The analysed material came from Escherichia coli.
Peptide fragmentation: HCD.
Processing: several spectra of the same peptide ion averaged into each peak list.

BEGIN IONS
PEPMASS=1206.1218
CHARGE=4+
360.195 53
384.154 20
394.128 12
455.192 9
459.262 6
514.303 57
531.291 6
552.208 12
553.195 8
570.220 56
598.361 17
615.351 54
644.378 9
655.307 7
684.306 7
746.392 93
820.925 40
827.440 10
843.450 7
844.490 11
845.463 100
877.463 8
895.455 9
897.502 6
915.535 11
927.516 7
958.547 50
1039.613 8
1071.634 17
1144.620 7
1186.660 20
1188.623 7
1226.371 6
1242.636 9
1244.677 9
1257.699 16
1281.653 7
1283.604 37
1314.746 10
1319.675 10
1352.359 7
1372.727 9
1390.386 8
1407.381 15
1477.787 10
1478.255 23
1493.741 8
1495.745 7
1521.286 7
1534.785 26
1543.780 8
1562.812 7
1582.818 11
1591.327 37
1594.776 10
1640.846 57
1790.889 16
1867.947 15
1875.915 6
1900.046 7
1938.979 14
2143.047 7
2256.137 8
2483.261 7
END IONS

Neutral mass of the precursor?
The calculation (m/z − 1.00728) × 4 returns 4820.458 Da.

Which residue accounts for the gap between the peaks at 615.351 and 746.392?
Gap: 131.041 | Match: methionine (M) | Residue mass: 131.040

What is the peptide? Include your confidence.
{"DYDFSISDALRPLTSSVAGFLNLTGKGEILPGNDADLLVMTPELR": "99%"}

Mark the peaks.
384.154 = int. PGND, 394.128 = b_3, 455.192 = int. PGNDA, 514.303 = y_4, 570.220 = int. PGNDAD, 615.351 = y_5, 746.392 = y_6, 820.925 = y_15²⁺, 845.463 = y_7, 877.463 = y_16²⁺, 958.547 = y_8, 1071.634 = y_9, 1186.660 = y_10, 1257.699 = y_11, 1283.604 = b_11, 1372.727 = y_12, 1477.787 = y_28²⁺, 1478.255 = b_28²⁺, 1493.741 = b_13, 1534.785 = b_29²⁺, 1543.780 = y_14, 1582.818 = b_30-NH3²⁺, 1591.327 = b_30²⁺, 1594.776 = b_14, 1640.846 = y_15, 1938.979 = b_18, 2143.047 = b_20, 2256.137 = b_21, 2483.261 = b_23

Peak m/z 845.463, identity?
m/z 845.463, ion y_7, the last 7 residues (VMTPELR), charge 1+.

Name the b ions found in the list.
b3, b11, b13, b14, b18, b20, b21, b23, b28, b29 and b30.

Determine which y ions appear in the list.
y4, y5, y6, y7, y8, y9, y10, y11, y12, y14, y15, y16 and y28.